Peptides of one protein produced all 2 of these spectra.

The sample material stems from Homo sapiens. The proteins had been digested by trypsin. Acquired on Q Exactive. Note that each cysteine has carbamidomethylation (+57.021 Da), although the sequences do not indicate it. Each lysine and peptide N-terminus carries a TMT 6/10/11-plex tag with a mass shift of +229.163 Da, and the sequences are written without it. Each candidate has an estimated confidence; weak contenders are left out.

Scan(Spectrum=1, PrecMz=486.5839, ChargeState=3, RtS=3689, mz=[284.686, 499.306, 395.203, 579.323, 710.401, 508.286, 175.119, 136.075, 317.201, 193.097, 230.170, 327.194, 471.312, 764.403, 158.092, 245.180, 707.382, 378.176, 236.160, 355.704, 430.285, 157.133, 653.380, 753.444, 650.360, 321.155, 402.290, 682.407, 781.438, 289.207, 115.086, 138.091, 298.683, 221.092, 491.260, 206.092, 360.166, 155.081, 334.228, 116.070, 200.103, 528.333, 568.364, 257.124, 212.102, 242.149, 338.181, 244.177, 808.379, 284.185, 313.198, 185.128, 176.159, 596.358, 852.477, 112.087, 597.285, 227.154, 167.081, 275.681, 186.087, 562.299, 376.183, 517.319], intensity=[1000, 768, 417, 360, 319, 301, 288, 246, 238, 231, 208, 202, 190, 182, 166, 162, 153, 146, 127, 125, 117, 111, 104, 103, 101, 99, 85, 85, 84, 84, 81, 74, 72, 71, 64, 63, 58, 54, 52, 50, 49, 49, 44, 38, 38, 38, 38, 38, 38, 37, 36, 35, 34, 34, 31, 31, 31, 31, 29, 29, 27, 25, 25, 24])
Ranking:
  SLS[Phospho]PGGAALGYR (high, 99%)
Fragment ions:
* 112.087 = R-NH3 immonium
* 136.075 = Y immonium
* 155.081 = int. PG
* 157.133 = int. AL-CO
* 158.092 = y1-NH3
* 175.119 = y1
* 185.128 = int. AL
* 186.087 = int. GGA
* 193.097 = int. GY-CO
* 200.103 = int. GAA
* 212.102 = int. PGG
* 221.092 = int. GY
* 230.170 = tag ion
* 242.149 = int. ALG
* 257.124 = int. GGAA
* 289.207 = a1
* 317.201 = b1
* 321.155 = y2-NH3
* 338.181 = y2
* 378.176 = y3-NH3
* 395.203 = y3
* 402.290 = a2
* 430.285 = b2
* 491.260 = y4-NH3
* 499.306 = b3-H3PO4
* 508.286 = y4
* 562.299 = y5-NH3
* 579.323 = y5
* 596.358 = b4-H3PO4
* 597.285 = b3
* 650.360 = y6
* 653.380 = b5-H3PO4
* 707.382 = y7
* 710.401 = b6-H3PO4
* 764.403 = y8
* 781.438 = b7-H3PO4
* 808.379 = b6
* 852.477 = b8-H3PO4

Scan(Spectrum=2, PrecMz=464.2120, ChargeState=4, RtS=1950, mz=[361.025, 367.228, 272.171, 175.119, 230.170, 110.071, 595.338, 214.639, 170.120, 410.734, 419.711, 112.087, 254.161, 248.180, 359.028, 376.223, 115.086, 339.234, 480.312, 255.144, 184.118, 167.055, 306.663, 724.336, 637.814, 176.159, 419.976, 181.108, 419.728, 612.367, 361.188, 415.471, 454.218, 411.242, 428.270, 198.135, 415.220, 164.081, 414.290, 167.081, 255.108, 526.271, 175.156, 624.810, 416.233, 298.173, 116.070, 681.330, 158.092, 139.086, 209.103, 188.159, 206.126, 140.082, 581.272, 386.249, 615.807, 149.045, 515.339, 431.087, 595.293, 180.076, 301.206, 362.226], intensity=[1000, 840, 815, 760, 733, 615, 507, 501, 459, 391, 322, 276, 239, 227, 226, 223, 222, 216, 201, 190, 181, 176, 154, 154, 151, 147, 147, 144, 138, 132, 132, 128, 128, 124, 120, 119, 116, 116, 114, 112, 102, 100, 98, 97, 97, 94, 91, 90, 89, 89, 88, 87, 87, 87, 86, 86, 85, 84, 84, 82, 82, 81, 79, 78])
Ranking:
  HLDRS[Phospho]PES[Phospho]DRPR (high, 99%)
Fragment ions:
* 110.071 = H immonium
* 112.087 = R-NH3 immonium
* 158.092 = y1-NH3
* 175.119 = y1
* 184.118 = b1(2+)
* 206.126 = y3-NH3(2+)
* 214.639 = y3(2+)
* 230.170 = tag ion
* 254.161 = y2-H2O
* 255.144 = y2-NH3
* 272.171 = y2
* 298.173 = b3(2+)
* 306.663 = y5-H3PO4(2+)
* 339.234 = a1
* 367.228 = b1
* 376.223 = b4(2+)
* 410.734 = b5-H3PO4(2+)
* 411.242 = y3-NH3
* 419.711 = y7-H3PO4(2+)
* 428.270 = y3
* 480.312 = b2
* 526.271 = y4-NH3
* 595.338 = b3

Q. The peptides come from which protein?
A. RNA-binding protein 15 (RBM15, Q96T37).

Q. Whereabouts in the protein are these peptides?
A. SLSPGGAALGYR (292-303), HLDRSPESDRPR (652-663).

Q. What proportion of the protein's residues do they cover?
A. 24/977 residues (2%).